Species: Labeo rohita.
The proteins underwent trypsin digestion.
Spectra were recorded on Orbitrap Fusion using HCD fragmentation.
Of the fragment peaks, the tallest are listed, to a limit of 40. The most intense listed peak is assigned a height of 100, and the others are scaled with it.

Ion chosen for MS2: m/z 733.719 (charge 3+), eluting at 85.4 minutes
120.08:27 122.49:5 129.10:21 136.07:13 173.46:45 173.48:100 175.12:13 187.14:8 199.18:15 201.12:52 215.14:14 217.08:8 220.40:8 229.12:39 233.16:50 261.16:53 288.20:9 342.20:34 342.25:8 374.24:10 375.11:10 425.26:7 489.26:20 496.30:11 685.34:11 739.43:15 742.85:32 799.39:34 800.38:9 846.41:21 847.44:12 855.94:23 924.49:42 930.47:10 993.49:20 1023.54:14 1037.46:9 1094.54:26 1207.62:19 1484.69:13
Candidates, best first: {"DIIFLIDGSDSVGQSGVAHIR": 0.99}
Molecular formula: C96H155N27O32
Bond coverage: 11 of 20
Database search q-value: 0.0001
Neutral mass: 2198.135 Da
Peak annotations:
120.08: imm(F)
175.12: y1
201.12: a2
229.12: b2
233.16: int(IF-CO)
261.16: int(IF)
288.20: y2
342.20: b3
374.24: int(IIF)
375.11: int(DGSD)
425.26: y3
489.26: b4
496.30: y4
685.34: y14++
742.85: y15++
799.39: y16++
855.94: y17++
924.49: y9
1207.62: y12-H2O
1484.69: y15